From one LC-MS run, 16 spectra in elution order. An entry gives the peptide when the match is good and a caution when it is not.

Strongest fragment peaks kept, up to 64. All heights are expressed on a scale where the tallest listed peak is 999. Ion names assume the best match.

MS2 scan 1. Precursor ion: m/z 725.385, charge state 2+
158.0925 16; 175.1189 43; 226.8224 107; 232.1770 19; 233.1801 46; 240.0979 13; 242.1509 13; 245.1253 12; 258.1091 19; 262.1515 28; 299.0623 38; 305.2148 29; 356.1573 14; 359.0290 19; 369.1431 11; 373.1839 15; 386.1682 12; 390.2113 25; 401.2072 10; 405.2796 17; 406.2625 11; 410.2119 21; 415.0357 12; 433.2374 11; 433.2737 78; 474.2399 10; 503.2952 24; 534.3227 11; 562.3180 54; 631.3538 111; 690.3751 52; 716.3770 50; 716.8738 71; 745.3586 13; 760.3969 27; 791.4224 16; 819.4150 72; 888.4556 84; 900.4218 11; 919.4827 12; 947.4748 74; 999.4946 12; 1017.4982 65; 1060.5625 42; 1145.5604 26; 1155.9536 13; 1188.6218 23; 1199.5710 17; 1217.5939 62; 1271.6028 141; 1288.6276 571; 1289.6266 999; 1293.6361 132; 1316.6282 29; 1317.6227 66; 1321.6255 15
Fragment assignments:
y1-17	158.0925
y1	175.1189
y2-17	245.1253
y2	262.1515
whole tag	305.2148
y3-17	373.1839
int QEQ	386.1682
y3	390.2113
a1	405.2796
b1	433.2737
y4	503.2952
a2	534.3227
b2	562.3180
y5	631.3538
b3	690.3751
precursor-18^2	716.3770
precursor-17^2	716.8738
y6	760.3969
a4	791.4224
b4	819.4150
y7	888.4556
a5	919.4827
b5	947.4748
y8-18	999.4946
y8	1017.4982
b6	1060.5625
b7	1188.6218
Top candidate: (+304.21)-QEQEQLQSR, probability 0.99

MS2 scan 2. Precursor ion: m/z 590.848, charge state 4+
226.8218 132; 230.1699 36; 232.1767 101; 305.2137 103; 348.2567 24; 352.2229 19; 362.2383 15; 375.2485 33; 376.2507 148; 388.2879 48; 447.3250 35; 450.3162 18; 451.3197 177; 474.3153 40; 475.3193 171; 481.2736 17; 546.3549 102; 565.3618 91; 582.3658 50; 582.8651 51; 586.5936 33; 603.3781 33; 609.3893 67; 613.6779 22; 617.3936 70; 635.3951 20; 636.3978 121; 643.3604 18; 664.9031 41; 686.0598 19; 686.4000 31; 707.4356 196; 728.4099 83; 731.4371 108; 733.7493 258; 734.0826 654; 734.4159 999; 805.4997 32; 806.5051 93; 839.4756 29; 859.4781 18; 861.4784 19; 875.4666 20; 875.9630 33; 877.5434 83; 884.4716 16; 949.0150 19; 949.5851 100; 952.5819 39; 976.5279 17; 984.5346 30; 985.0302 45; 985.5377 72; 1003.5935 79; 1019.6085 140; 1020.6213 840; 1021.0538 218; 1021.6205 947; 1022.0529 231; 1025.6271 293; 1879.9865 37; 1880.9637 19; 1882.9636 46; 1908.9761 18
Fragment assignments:
whole tag	305.2137
b3^2	352.2229
y1	451.3197
b6^2	481.2736
precursor-17^4	586.5936
y3	609.3893
b12^3	613.6779
y6^2	636.3978
y7^2	664.9031
y5	839.4756
Top candidate: (+304.21)-LREGNSAGK(+304.21)ETSAK(+304.21), probability 0.90

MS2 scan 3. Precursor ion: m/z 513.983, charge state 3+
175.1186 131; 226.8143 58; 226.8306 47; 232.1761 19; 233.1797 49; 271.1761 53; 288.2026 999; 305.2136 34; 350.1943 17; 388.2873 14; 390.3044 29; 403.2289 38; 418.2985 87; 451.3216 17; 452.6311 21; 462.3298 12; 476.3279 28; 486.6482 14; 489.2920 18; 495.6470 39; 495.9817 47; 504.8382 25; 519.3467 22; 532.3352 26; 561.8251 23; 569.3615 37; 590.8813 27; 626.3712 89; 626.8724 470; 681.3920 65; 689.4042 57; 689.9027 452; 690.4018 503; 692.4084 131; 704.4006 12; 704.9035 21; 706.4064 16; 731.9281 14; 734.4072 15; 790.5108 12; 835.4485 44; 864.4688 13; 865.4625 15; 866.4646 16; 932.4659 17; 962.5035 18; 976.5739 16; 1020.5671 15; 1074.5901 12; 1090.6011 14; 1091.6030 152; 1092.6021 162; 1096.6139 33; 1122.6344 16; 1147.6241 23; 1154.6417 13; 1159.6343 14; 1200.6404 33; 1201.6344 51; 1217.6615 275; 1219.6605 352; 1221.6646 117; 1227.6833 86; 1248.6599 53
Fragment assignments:
y1	175.1186
y2-17	271.1761
y2	288.2026
whole tag	305.2136
a1	390.3044
y3	403.2289
b1	418.2985
b3^2	476.3279
b4^2	504.8382
b2	519.3467
y7^2	561.8251
b5^2	569.3615
b6^2	626.8724
y7	1122.6344
Top candidate: (+304.21)-ITK(+304.21)GEDLR, probability 0.99

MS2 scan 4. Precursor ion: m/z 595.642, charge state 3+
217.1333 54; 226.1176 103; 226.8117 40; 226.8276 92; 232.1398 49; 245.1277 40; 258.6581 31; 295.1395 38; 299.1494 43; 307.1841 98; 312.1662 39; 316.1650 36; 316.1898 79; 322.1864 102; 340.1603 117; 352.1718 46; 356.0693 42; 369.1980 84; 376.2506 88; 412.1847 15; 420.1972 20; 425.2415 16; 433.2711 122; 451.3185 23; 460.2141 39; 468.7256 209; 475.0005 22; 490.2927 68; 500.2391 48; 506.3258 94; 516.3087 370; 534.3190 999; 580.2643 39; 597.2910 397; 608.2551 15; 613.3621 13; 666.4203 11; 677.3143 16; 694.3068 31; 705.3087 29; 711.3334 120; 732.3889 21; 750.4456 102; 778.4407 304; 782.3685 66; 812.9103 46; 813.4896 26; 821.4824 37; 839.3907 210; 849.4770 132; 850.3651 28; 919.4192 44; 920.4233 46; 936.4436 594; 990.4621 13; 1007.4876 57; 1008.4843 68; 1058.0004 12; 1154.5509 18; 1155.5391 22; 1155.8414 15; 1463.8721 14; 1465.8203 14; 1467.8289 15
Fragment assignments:
int PF-28	217.1333
int APG	226.1176
y2	232.1398
int PF	245.1277
y5^2	299.1494
int PFA	316.1650
int PGAN	340.1603
y3-17	352.1718
y3	369.1980
b1	376.2506
y8^2	420.1972
b2	433.2711
y9-17^2	460.2141
y9^2	468.7256
y4	500.2391
a3	506.3258
b3-18	516.3087
b3	534.3190
y5-17	580.2643
y5	597.2910
b4-18	613.3621
y6-17	694.3068
y6	711.3334
a5	750.4456
b5	778.4407
y7	782.3685
a6	821.4824
y8	839.3907
b6	849.4770
y9-17	919.4192
y9-17 iso1	920.4233
y9	936.4436
y10-17	990.4621
y10	1007.4876
y10 iso1	1008.4843
y11	1154.5509
Top candidate: (+304.21)-AGTPFAPGANPMHGR, probability 0.99

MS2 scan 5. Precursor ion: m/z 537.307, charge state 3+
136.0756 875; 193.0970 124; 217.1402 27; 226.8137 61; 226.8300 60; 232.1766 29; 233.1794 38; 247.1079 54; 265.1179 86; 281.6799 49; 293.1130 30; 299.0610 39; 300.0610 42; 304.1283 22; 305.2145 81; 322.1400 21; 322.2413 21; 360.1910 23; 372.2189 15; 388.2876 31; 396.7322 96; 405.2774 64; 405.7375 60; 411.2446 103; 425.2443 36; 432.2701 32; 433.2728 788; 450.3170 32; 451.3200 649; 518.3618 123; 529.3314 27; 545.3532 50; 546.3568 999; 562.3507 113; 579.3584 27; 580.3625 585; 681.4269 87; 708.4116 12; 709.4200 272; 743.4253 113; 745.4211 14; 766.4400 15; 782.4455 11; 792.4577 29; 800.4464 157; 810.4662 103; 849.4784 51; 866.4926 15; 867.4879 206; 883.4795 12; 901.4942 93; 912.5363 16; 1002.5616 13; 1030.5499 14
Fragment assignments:
immonium Y	136.0756
int YT-18	247.1079
int YT	265.1179
y2-18^2	281.6799
int YE	293.1130
int YTG-18	304.1283
whole tag	305.2145
int YTG	322.1400
y3^2	372.2189
a1	405.2774
b1	433.2728
y1	451.3200
a2	518.3618
b2-17	529.3314
b2	546.3568
y2-18	562.3507
y2	580.3625
a3	681.4269
b3	709.4200
y3	743.4253
b4-18	792.4577
y4	800.4464
b4	810.4662
b5-18	849.4784
b5	867.4879
y5-18	883.4795
y5	901.4942
a6	1002.5616
b6	1030.5499
Top candidate: (+304.21)-QLYTGYEK(+304.21), probability 0.99

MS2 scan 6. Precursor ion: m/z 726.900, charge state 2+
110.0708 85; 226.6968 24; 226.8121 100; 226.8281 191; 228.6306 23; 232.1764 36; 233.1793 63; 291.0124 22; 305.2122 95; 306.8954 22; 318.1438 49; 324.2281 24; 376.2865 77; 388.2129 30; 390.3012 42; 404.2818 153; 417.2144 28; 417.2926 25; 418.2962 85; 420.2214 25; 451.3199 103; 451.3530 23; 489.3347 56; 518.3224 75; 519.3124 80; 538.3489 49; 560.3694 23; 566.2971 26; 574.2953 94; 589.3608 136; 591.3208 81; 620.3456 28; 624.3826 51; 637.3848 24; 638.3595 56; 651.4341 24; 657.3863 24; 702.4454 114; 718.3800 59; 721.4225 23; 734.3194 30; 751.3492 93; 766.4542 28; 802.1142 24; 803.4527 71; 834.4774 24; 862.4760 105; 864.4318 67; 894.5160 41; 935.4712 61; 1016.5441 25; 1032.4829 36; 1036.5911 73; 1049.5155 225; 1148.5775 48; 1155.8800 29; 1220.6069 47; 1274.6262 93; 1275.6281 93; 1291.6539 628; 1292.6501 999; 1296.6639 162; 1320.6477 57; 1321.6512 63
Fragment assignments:
whole tag	305.2122
int PGY	318.1438
a1	376.2865
b1	404.2818
y3-17	420.2214
b2	518.3224
y5-17	574.2953
b3	589.3608
y5	591.3208
b4	702.4454
precursor-17^2	718.3800
y6-17	734.3194
y6	751.3492
a5	834.4774
b5	862.4760
y7	864.4318
y8	935.4712
b7	1016.5441
y9-17	1032.4829
y9	1049.5155
Top candidate: (+304.21)-VNAIC(+57.02)PGYVR, probability 0.99
Apparently also in the isolation window: (+304.21)-IAAGADISK(+304.21), charge 2, m/z 727.45; its peaks: y1 451.3199, b2 489.3347, y2 538.3489, b3 560.3694, y3 651.4341, y4 766.4542, b6 803.4527, y6 894.5160, y8 1036.5911

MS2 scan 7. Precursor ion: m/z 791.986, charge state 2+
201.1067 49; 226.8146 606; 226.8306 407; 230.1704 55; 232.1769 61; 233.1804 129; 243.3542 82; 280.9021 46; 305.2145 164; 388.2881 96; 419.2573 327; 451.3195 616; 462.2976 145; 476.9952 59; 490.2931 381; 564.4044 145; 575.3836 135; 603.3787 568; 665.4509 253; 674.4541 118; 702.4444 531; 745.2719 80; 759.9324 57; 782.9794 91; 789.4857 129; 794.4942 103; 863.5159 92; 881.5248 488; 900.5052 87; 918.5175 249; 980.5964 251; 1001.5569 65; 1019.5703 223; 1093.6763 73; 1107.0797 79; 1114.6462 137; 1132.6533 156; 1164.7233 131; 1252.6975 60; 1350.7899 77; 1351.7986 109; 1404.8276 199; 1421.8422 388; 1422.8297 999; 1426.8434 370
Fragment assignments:
whole tag	305.2145
b1	419.2573
y1	451.3195
a2	462.2976
b2	490.2931
y2	564.4044
a3	575.3836
b3	603.3787
y3	665.4509
a4	674.4541
b4	702.4444
precursor-18^2	782.9794
b5	789.4857
y4	794.4942
y5-18	863.5159
y5	881.5248
b6-18	900.5052
b6	918.5175
y6	980.5964
b7-18	1001.5569
b7	1019.5703
y7	1093.6763
b8-18	1114.6462
b8	1132.6533
y8	1164.7233
Top candidate: (+304.21)-NALVSETIK(+304.21), probability 0.99

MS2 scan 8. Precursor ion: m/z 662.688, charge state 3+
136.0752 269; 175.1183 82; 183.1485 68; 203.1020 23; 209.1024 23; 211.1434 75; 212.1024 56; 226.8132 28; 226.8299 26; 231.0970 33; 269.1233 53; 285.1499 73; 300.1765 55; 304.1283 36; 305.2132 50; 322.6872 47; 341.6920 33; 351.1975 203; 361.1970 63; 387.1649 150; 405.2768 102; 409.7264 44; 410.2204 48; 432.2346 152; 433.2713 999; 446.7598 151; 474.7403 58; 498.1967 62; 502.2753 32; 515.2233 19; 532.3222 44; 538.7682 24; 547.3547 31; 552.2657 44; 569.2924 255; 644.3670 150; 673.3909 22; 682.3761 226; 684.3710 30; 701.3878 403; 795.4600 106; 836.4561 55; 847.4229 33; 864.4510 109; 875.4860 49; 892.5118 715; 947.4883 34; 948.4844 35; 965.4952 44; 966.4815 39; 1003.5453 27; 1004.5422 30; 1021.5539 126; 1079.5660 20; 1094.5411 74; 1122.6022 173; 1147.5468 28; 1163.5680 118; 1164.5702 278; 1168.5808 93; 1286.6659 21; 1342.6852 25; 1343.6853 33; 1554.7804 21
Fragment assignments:
immonium Y	136.0752
y1	175.1183
int PL-28	183.1485
int TE-28	203.1020
int HA	209.1024
int PL	211.1434
int PN	212.1024
int TE	231.0970
int PNG	269.1233
y4^2	285.1499
whole tag	305.2132
y5^2	341.6920
y2	361.1970
a1	405.2768
y3	432.2346
b1	433.2713
y7^2	446.7598
y8-18^2	502.2753
int PLLHA	532.3222
y4-17	552.2657
y4	569.2924
b3	644.3670
a4	673.3909
y5	682.3761
b4	701.3878
y6	795.4600
a5	836.4561
b5-17	847.4229
b5	864.4510
y7-17	875.4860
y7	892.5118
b6-18	947.4883
b6-18 iso1	948.4844
b6	965.4952
y8-18	1003.5453
y8-18 iso1	1004.5422
y8	1021.5539
b7	1094.5411
y9	1122.6022
b9-18	1286.6659
y11	1342.6852
y11 iso1	1343.6853
Top candidate: (+304.21)-QPNGYTEPLLHAWR, probability 0.99

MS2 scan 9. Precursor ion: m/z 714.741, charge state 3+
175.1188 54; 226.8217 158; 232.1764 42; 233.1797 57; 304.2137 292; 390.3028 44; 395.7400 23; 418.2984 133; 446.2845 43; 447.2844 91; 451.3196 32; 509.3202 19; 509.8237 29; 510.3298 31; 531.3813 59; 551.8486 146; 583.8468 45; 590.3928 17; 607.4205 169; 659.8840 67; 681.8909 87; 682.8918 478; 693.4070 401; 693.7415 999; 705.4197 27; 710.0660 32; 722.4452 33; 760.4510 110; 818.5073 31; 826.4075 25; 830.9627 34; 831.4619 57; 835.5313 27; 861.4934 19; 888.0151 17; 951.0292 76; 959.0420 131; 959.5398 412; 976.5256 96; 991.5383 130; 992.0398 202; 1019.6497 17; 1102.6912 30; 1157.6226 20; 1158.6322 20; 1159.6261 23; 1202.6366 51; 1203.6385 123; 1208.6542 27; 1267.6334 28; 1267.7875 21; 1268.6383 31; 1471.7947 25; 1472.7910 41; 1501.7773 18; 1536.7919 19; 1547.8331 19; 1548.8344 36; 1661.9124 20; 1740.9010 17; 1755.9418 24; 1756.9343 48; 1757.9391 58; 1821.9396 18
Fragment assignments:
y1	175.1188
y2^2	304.2137
a1	390.3028
b1	418.2984
y6^2	510.3298
b2	531.3813
y7-64^2	551.8486
y7^2	583.8468
y2-17	590.3928
y2	607.4205
precursor-64^3	693.4070
y3-17	705.4197
y3	722.4452
b4	760.4510
y4-17	818.5073
y4	835.5313
b5	861.4934
b6	976.5256
y6	1019.6497
y7-64	1102.6912
b11-64	1471.7947
b11-64 iso1	1472.7910
y11-64	1547.8331
Top candidate: (+304.21)-LLNDTDM(+15.99)AIIDK(+304.21)R, probability 0.99

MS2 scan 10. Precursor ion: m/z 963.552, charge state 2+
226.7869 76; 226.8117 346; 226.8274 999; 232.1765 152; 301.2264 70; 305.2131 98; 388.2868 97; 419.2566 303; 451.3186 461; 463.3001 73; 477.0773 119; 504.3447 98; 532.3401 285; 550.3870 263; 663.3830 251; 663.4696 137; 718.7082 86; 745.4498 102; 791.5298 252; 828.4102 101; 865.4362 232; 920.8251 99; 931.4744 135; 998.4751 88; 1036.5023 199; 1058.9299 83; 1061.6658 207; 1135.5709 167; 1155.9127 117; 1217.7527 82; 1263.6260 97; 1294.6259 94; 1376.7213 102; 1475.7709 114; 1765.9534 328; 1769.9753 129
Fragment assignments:
whole tag	305.2131
b1	419.2566
y1	451.3186
a2	504.3447
b2	532.3401
y2	550.3870
b3	663.3830
y3	663.4696
y4	791.5298
b5	865.4362
b7	1036.5023
y7	1061.6658
b8	1135.5709
b9	1263.6260
b10	1376.7213
b11	1475.7709
Top candidate: (+304.21)-NLMSDGNVQIVK(+304.21), probability 0.99

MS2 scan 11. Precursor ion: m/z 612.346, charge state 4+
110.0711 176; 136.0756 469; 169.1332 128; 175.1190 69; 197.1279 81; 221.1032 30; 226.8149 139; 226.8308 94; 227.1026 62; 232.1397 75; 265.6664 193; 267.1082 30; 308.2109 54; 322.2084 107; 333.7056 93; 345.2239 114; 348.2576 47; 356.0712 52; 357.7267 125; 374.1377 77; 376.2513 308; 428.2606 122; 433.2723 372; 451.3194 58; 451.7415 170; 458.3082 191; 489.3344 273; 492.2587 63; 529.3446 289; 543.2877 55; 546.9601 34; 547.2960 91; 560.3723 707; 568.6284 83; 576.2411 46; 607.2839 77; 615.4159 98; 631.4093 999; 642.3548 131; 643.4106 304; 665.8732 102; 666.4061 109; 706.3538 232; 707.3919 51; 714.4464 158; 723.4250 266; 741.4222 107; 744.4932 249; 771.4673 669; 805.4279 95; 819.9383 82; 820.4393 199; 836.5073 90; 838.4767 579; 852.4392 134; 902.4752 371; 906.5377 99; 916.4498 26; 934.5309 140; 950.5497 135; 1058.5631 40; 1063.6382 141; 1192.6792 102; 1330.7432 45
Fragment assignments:
immonium H	110.0711
y1	175.1190
int PE	227.1026
y2	232.1397
int HE	267.1082
y6^2	333.7056
y3	345.2239
a1	348.2576
int PEM(+15.99)	374.1377
b1	376.2513
y4	458.3082
b2	489.3344
y5	529.3446
b3	560.3723
b4	631.4093
y6	666.4061
y7	723.4250
b5	744.4932
y8	836.5073
y9	950.5497
y10	1063.6382
y11	1192.6792
Top candidate: (+304.21)-AIAAIPEM(+15.99)HELNIGHAIIGR, probability 0.65 or (+304.21)-AIAALPEM(+15.99)HELNIGHAIIGR, probability 0.35
Apparently also in the isolation window: (+304.21)-AGPLAGYPVVDM(+15.99)GIR, charge 3, m/z 612.67; its peaks: b2 433.2723, y4 492.2587, y5 607.2839, b4 643.4106, y6 706.3538, b5 714.4464, b6 771.4673, y7 805.4279, y8 902.4752, b7 934.5309

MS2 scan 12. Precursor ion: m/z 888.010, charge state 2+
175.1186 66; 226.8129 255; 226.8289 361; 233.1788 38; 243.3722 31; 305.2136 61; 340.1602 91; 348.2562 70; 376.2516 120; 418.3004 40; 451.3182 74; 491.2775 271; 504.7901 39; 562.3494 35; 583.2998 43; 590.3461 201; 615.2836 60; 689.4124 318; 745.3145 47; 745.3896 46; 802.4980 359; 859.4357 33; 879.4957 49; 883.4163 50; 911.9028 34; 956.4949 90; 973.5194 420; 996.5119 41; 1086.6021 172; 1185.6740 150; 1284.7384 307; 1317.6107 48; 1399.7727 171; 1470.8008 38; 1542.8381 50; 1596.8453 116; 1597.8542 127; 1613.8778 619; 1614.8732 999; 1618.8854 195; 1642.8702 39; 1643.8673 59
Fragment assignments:
y1	175.1186
whole tag	305.2136
int PNQ	340.1602
a1	348.2562
b1	376.2516
b2	491.2775
a3	562.3494
b3	590.3461
int PNQFQ	615.2836
b4	689.4124
b5	802.4980
y7-17	859.4357
precursor-17^2	879.4957
y8-17	956.4949
y8	973.5194
y9	1086.6021
y10	1185.6740
y11	1284.7384
y12	1399.7727
b11-17	1470.8008
Top candidate: (+304.21)-ADVVLPNQFQALR, probability 0.99

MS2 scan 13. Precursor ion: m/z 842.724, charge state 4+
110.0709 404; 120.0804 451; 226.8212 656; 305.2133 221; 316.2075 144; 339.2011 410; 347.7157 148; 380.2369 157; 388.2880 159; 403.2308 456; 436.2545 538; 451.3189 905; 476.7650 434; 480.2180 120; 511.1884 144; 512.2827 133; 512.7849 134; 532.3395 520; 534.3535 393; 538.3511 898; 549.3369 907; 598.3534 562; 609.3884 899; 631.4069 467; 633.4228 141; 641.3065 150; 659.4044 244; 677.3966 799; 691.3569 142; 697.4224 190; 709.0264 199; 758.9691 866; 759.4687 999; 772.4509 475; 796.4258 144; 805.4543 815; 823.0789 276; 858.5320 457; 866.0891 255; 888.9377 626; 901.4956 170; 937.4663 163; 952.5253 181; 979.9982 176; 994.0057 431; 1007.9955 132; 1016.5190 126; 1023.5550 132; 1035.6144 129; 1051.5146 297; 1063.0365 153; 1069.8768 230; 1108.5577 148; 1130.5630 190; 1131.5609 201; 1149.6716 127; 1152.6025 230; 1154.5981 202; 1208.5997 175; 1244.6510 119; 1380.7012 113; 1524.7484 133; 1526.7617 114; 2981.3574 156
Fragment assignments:
whole tag	305.2133
y1	451.3189
b3	532.3395
y2-64	534.3535
y2	598.3534
b4	631.4069
y3-64	633.4228
int PEK(+304.21)	659.4044
y3	697.4224
b9^2	758.9691
b5	759.4687
b6	858.5320
Top candidate: (+304.21)-GGLVQVPEK(+304.21)PGLGVEIDMDQVM(+15.99)K(+304.21), probability 0.90
Apparently also in the isolation window: (+304.21)-MIQQFAELSGDHNPIHLNDEYASK(+304.21), charge 4, m/z 842.18; its peaks: y2 538.3511, b2 549.3369, y3 609.3884, b3 677.3966, y4 772.4509, b4 805.4543, y5 901.4956, b5 952.5253, y6 1016.5190, b6 1023.5550, y7 1130.5630, b7 1152.6025, y9 1380.7012

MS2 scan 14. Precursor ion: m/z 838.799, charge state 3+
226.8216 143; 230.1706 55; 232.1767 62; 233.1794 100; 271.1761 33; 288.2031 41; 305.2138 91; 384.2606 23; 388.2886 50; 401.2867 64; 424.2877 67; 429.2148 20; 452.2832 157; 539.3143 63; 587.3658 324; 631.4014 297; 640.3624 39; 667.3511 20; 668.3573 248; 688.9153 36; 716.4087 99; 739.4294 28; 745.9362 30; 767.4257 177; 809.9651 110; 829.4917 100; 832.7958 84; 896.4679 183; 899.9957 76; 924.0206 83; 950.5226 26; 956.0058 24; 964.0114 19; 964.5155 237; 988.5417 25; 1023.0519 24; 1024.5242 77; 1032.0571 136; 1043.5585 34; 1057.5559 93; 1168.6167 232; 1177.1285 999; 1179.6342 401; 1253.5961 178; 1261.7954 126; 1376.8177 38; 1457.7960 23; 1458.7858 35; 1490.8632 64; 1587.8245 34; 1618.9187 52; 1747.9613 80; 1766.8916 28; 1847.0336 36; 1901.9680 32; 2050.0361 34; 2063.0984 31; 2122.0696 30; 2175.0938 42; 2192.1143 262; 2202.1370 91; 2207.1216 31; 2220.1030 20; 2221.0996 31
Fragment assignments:
y2-17	271.1761
y2	288.2031
whole tag	305.2138
y3-17	384.2606
y3	401.2867
a1	424.2877
int LEW	429.2148
b1	452.2832
b2	539.3143
y4	587.3658
y7^2	631.4014
a3	640.3624
b3	668.3573
y8^2	688.9153
y5	716.4087
a4	739.4294
y9^2	745.9362
b4	767.4257
y10^2	809.9651
y6	829.4917
precursor-18^3	832.7958
b5	896.4679
b10^2	899.9957
y12^2	924.0206
b11-17^2	956.0058
b11^2	964.5155
y13^2	988.5417
y14-18^2	1023.0519
b6	1024.5242
y14^2	1032.0571
b12^2	1057.5559
b8	1253.5961
y7	1261.7954
y8	1376.8177
y9	1490.8632
y10	1618.9187
y11	1747.9613
y12	1847.0336
y14	2063.0984
Top candidate: (+304.21)-FSEVEQNDK(+304.21)LEWLIR, probability 0.99

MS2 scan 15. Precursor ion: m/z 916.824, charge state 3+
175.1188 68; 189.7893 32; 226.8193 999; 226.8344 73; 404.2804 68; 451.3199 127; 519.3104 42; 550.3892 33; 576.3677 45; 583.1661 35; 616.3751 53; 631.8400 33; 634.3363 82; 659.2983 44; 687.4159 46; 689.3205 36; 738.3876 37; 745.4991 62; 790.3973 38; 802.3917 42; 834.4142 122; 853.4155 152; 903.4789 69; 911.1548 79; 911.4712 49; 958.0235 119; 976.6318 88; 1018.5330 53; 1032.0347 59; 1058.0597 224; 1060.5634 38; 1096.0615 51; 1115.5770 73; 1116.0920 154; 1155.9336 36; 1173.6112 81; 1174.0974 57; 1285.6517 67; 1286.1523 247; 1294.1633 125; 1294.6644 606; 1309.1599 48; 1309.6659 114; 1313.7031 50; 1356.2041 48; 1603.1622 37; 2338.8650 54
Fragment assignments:
y1	175.1188
b1	404.2804
b2	519.3104
y6	616.3751
b3	634.3363
y7	687.4159
b5	834.4142
b13^2	903.4789
precursor-17^3	911.1548
y17^2	958.0235
b7	1018.5330
y19^2	1058.0597
y20^2	1115.5770
y12	1313.7031
Top candidate: (+304.21)-VDDAELANFREQLQQAGLALSR, probability 0.90

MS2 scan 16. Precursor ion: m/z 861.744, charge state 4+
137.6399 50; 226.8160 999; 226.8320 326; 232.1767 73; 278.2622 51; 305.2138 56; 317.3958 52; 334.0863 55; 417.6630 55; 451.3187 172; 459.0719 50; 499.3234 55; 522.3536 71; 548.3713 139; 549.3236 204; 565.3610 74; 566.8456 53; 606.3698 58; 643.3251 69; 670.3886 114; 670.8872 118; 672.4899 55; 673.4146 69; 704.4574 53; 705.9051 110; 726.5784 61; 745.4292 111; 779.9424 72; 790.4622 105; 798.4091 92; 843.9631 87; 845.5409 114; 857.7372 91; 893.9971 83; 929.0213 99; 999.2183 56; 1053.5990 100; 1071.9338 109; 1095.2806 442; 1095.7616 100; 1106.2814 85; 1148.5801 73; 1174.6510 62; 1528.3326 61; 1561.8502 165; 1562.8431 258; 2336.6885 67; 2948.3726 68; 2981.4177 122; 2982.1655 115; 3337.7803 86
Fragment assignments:
whole tag	305.2138
y1	451.3187
b5^2	549.3236
y7^2	566.8456
b7^2	670.3886
b7^2 iso1	670.8872
y9^2	673.4146
b8^2	705.9051
y17^3	745.4292
b10^2	843.9631
b12^2	929.0213
y21^3	999.2183
Top candidate: (+304.21)-SGK(+304.21)SELEAFEVALENVRPTVEVK(+304.21), probability 0.90

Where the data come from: The digesting enzyme was trypsin. Instrument used: Orbitrap Fusion Lumos.